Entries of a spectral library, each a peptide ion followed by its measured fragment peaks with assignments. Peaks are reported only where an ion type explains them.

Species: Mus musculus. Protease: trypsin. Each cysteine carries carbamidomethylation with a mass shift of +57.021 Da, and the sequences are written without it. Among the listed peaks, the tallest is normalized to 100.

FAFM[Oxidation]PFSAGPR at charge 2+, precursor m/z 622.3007
120.081	51	imm. F
175.119	17	y1
191.118	11	a2
219.113	20	b2
295.112	5	FM[Oxidation] internal
366.184	17	b3
439.713	4	y8²⁺
487.267	6	y5
590.300	11	parent-CH4SO²⁺
634.328	6	y6
731.383	100	y7
814.421	10	y8-CH4SO
878.423	6	y8
961.488	8	y9-CH4SO
Probability: 0.99